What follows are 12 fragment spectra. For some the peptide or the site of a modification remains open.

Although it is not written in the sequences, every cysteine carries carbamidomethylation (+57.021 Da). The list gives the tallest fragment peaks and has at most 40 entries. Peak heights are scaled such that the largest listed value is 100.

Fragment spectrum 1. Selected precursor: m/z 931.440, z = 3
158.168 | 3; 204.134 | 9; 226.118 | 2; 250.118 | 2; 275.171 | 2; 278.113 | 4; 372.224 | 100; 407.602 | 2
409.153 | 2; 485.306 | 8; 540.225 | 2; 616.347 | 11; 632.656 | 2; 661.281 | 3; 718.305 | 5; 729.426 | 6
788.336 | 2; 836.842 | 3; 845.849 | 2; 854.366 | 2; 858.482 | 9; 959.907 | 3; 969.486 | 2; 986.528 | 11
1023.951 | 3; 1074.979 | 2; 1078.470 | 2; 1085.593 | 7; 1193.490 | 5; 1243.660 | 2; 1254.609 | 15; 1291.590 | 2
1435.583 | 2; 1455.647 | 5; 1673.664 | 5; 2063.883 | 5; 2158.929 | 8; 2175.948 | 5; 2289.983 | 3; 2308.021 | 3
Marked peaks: 204.13 -> y2, 275.17 -> y3, 372.22 -> y4, 485.31 -> y5, 616.35 -> y6, 729.43 -> y7, 858.48 -> y8, 986.53 -> y9, 1085.59 -> y10, 1243.66 -> y12, 1078.47 -> b11, 1193.49 -> b12, 1435.58 -> b15, 718.31 -> b15++, 854.37 -> b18++, 2063.88 -> b21, 2308.02 -> b23, 845.85 -> b18-NH3++, 2158.93 -> b22-H2O, 2289.98 -> b23-H2O, 226.12 -> internal-PAG
Call: GGPPGQFHDNAN[Deamidated]GGQNGTVQEIMIPAGK - 85%
Formula: C118H182N36O41S; Observed mass: 2791.298 Da

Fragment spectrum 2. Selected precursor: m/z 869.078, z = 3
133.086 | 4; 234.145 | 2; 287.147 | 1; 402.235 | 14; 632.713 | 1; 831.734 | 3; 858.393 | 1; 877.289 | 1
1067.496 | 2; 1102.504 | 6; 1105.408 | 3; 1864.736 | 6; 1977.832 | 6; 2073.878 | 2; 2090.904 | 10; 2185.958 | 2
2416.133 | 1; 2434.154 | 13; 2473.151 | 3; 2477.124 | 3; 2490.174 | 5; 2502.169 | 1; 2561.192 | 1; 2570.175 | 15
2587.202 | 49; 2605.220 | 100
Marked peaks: 234.15 -> y2, 402.24 -> y4, 2434.15 -> y22, 877.29 -> b8, 1105.41 -> b10, 1864.74 -> b17, 1977.83 -> b18, 2090.90 -> b19, 1102.50 -> b20++, 2416.13 -> y22-H2O, 2473.15 -> y23-H2O, 2073.88 -> b19-NH3, 2185.96 -> b20-H2O, 2605.22 -> p
Call: NGPGFHNDIDSNSTIQEILIPASK with a calcium ion in place of two protons (+37.947 Da); the site is not settled - 40%
Observed mass: 2604.212 Da

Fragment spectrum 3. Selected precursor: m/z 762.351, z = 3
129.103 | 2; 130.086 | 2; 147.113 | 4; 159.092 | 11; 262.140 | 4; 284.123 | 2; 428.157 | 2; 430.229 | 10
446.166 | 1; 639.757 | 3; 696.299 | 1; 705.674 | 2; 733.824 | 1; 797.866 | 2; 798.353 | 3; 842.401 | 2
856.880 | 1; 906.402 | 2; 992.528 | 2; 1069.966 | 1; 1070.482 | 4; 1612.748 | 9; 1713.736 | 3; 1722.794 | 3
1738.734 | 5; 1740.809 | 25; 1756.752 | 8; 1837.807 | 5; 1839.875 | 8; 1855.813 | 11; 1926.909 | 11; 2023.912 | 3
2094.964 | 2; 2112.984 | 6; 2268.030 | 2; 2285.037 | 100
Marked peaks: 147.11 -> y1, 262.14 -> y2, 430.23 -> y4, 1612.75 -> y15, 842.40 -> y16++, 1740.81 -> y17, 1839.88 -> y18, 1926.91 -> y19, 2112.98 -> y20, 446.17 -> b4, 1756.75 -> b17, 1855.81 -> b18, 2023.91 -> b20, 129.10 -> y1-H2O, 130.09 -> y1-NH3, 797.87 -> y15-H2O++, 1722.79 -> y17-H2O, 2094.96 -> y20-H2O, 428.16 -> b4-H2O, 1738.73 -> b17-H2O, 1837.81 -> b18-H2O, 2285.04 -> p, 284.12 -> internal-PAD, 159.09 -> imm. W
Call: GDWSVGAPGGVQEITYTVPADK plus a calcium ion in place of two protons (+37.947 Da), site not determined - 40%
Observed mass: 2284.031 Da

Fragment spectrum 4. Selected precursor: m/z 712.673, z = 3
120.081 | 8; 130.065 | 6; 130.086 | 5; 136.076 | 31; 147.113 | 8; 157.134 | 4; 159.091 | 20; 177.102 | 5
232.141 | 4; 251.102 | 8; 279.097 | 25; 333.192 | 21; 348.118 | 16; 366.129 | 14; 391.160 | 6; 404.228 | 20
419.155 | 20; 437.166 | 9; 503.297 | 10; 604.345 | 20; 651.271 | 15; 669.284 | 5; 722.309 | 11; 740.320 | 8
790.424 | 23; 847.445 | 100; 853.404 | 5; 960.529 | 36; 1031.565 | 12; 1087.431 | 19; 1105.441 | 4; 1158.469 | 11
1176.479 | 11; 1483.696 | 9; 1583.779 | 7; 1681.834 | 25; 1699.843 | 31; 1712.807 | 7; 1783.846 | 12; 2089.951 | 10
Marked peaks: 147.11 -> y1, 333.19 -> y2, 404.23 -> y3, 503.30 -> y4, 604.35 -> y5, 790.42 -> y6, 847.45 -> y7, 960.53 -> y8, 1031.57 -> y9, 1699.84 -> y17, 279.10 -> b2, 366.13 -> b3, 437.17 -> b4, 1105.44 -> b12, 1176.48 -> b13, 130.09 -> y1-NH3, 1681.83 -> y17-H2O, 348.12 -> b3-H2O, 419.16 -> b4-H2O, 1087.43 -> b12-H2O, 1158.47 -> b13-H2O, 251.10 -> a2, 136.08 -> imm. Y, 159.09 -> imm. W
Call: YDSAPATD[Dehydrated]GSGTALGWTVAWK - 30%; alternatively YDSAPAT[Dehydrated]DGSGTALGWTVAWK - 20%; alternatively YDSAPATDGSGT[Dehydrated]ALGWTVAWK - 20%; alternatively YDSAPATDGS[Dehydrated]GTALGWTVAWK - 15%
Observed mass: 2134.997 Da

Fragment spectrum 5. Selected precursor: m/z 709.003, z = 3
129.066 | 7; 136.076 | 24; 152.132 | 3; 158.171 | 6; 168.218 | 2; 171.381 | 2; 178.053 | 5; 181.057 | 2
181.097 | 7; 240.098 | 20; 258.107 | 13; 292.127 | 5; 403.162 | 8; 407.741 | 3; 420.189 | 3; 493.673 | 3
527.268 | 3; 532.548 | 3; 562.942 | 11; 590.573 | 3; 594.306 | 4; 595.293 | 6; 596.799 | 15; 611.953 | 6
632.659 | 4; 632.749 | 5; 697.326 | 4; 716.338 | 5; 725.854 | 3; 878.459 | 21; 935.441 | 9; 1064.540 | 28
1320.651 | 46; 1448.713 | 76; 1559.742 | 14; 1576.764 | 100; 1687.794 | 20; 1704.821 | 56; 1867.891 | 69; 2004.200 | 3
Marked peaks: 878.46 -> y9, 1064.54 -> y10, 596.80 -> y11++, 1320.65 -> y12, 1448.71 -> y13, 1576.76 -> y14, 1704.82 -> y15, 1867.89 -> y16, 258.11 -> b2, 716.34 -> y13-NH3++, 1559.74 -> y14-NH3, 1687.79 -> y15-NH3, 240.10 -> b2-H2O, 403.16 -> b3-H2O, 129.07 -> internal-AG, 292.13 -> internal-QY, 420.19 -> internal-QYQ, 136.08 -> imm. Y
Call: EQYQQQQQWGSR[Methyl]GGFAGR - 30%
Observed mass: 2123.987 Da

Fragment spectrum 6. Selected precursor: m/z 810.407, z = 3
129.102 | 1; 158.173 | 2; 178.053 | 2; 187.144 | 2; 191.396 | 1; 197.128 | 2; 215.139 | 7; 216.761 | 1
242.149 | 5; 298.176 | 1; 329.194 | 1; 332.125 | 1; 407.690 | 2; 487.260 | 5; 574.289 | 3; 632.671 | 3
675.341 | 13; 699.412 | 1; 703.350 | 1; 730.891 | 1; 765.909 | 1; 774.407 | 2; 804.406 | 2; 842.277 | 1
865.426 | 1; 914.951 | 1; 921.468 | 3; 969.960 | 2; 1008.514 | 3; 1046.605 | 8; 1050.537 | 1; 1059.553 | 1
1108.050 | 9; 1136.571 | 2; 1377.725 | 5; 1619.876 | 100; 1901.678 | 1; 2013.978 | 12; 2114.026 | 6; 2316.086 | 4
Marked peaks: 487.26 -> y4, 574.29 -> y5, 675.34 -> y6, 774.41 -> y7, 921.47 -> y8, 1008.51 -> y9, 1136.57 -> y11, 730.89 -> y14++, 2114.03 -> y20, 1108.05 -> y21++, 2316.09 -> y22, 215.14 -> b2, 969.96 -> y18-NH3++, 197.13 -> b2-H2O, 298.18 -> b3-H2O, 187.14 -> a2, 804.41 -> p-H2O+++
Call: LTTTGQVTS[Phospho]PVKGASFVTSTNPR - 70%; alternatively LTTTGQVT[Phospho]SPVKGASFVTSTNPR - 10%; alternatively LTTT[Phospho]GQVTSPVKGASFVTSTNPR - 10%; alternatively LTT[Phospho]TGQVTSPVKGASFVTSTNPR - 10%
Observed mass: 2428.199 Da

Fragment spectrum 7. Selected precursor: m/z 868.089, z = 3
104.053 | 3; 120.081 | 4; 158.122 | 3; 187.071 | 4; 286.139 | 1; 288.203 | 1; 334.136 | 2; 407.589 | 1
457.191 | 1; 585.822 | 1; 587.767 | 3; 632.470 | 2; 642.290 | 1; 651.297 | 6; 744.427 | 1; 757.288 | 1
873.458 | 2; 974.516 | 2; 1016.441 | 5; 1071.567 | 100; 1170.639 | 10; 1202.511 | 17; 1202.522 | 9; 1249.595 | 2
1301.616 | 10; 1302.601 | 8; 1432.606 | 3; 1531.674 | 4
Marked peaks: nothing assigned
Call: unassigned
Observed mass: 2601.245 Da

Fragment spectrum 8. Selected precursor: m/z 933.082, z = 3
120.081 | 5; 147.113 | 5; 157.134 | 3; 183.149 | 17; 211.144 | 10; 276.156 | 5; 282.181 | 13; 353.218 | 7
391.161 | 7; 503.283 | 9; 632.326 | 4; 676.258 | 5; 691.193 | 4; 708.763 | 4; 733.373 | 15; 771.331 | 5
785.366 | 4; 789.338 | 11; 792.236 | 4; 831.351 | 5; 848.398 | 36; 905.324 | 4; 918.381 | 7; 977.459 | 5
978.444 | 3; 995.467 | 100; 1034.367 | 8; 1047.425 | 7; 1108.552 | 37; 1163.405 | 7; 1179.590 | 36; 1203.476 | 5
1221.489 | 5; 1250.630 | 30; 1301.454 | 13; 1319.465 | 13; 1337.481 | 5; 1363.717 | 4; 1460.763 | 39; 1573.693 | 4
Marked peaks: 147.11 -> y1, 276.16 -> y2, 503.28 -> y4, 632.33 -> y5, 733.37 -> y6, 848.40 -> y7, 995.47 -> y8, 1108.55 -> y9, 1179.59 -> y10, 1250.63 -> y11, 1363.72 -> y12, 1460.76 -> y13, 691.19 -> b6, 792.24 -> b7, 905.32 -> b8, 1034.37 -> b9, 1163.41 -> b10, 1337.48 -> b12, 977.46 -> y8-H2O, 978.44 -> y8-NH3, 391.16 -> b4-H3PO4, 1319.47 -> b12-H2O, 183.15 -> internal-PI-CO, 211.14 -> internal-PI, 282.18 -> internal-PIA, 353.22 -> internal-PIAA, 120.08 -> imm. F
Call: SS[Phospho]SFSDTLEESSPIAAIFDTENLEK - 30%; alternatively SSS[Phospho]FSDTLEESSPIAAIFDTENLEK - 30%; alternatively S[Phospho]SSFSDTLEESSPIAAIFDTENLEK - 20%; alternatively SSSFS[Phospho]DTLEESSPIAAIFDTENLEK - 20%
Observed mass: 2796.224 Da

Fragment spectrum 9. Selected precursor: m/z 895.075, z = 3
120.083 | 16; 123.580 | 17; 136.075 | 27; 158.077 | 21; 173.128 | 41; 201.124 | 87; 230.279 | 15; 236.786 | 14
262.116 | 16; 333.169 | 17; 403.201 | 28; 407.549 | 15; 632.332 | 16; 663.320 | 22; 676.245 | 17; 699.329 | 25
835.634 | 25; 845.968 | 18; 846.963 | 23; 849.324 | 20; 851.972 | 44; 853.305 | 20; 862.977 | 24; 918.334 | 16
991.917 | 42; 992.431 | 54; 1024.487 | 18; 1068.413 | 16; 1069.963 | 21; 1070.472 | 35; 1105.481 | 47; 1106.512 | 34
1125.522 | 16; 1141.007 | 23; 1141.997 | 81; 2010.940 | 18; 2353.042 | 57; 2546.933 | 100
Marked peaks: 663.32 -> y5, 991.92 -> y17++, 1069.96 -> y19++, 1105.48 -> y20++, 1141.01 -> y21++, 201.12 -> b2, 403.20 -> b4, 173.13 -> a2, 136.08 -> imm. Y, 1070.47 -> y19++ 13C
Call: SIMAAAGVPVVEGYHGEDQSDQCLK with a sodium ion in place of a proton (+21.982 Da) (unlocalised) - 40%
Observed mass: 2682.203 Da

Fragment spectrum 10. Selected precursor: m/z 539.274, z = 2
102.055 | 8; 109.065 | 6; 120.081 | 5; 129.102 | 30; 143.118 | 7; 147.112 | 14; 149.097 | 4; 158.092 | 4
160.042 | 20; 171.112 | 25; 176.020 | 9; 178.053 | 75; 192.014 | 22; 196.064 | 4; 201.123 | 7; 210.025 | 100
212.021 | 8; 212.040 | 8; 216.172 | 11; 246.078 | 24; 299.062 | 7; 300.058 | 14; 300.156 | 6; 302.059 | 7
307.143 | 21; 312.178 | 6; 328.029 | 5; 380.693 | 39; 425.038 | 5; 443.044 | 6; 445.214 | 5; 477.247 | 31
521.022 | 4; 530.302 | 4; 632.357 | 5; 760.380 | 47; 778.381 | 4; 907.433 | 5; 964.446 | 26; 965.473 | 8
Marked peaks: 147.11 -> y1, 307.14 -> y2, 477.25 -> y4, 778.38 -> y6, 907.43 -> y7, 964.45 -> y8, 171.11 -> b2, 300.16 -> b3, 129.10 -> y1-H2O, 445.21 -> y7-H2O++, 143.12 -> a2, 102.06 -> imm. E
Call: LGEW[Oxidation]VGLCK - 75%
Observed mass: 1076.533 Da

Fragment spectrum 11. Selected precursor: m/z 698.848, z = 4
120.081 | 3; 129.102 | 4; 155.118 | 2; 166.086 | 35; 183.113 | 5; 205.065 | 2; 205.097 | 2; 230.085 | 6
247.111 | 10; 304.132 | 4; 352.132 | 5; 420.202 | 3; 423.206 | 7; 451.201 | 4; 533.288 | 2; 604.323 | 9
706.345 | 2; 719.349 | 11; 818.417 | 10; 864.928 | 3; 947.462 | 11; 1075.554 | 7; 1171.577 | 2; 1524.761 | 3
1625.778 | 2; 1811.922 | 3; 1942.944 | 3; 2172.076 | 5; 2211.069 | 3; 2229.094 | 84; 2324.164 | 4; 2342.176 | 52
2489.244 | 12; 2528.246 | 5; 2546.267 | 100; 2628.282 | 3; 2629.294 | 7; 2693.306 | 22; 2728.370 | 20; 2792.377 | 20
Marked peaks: nothing assigned
Call: no reliable match
Observed mass: 2791.363 Da

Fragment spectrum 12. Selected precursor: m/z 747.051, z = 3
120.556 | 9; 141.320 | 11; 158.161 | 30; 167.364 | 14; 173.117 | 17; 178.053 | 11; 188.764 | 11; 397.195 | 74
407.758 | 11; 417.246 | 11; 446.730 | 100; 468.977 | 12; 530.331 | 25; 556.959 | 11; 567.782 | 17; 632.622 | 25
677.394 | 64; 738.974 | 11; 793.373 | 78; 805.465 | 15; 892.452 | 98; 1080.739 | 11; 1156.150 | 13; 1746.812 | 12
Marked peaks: nothing assigned
Call: no reliable match
Observed mass: 2238.131 Da

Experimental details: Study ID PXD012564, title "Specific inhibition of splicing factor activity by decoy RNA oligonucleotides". The analysed material came from Homo sapiens. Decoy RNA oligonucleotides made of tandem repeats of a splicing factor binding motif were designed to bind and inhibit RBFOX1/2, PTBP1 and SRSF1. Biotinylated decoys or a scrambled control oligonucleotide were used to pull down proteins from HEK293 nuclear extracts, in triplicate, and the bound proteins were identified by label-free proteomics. The peptides result from digestion with trypsin. Instrument = Q Exactive. Fragment m/z values are singly charged equivalents where a charge could be assigned, and as recorded otherwise.